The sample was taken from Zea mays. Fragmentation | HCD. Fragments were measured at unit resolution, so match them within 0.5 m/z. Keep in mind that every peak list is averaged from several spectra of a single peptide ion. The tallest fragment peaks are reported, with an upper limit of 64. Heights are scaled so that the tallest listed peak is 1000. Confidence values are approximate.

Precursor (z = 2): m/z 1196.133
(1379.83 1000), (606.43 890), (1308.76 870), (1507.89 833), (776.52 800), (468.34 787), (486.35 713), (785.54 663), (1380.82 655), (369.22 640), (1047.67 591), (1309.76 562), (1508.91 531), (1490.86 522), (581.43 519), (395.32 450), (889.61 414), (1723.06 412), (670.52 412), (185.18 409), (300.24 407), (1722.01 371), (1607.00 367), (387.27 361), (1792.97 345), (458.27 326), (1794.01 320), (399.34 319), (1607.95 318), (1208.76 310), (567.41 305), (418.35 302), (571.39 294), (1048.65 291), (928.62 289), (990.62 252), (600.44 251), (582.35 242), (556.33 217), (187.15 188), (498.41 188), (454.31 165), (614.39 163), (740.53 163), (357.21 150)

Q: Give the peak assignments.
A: y4 418.35, y6 606.43, y8 776.52, y9 889.61, y10 990.62, y11 1047.67, y13 1308.76, y14 1379.83, y15 1507.89, y16 1607.00, y17 1722.01, y18 1792.97, b3 399.34, b4 486.35, b6 670.52, b7 785.54, b4-H2O 468.34, b5-H2O 581.43, a2 185.18, a5 571.39, b5-H2O M+1 582.35, y11 M+1 1048.65, y13 M+1 1309.76, y14 M+1 1380.82, y15 M+1 1508.91, y16 M+1 1607.95, y17 M+1 1723.06, y18 M+1 1794.01

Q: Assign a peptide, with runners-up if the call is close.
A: VIWSLADVQATC[Carbamidomethyl]GTLGLSTATVK (confidence 0.99)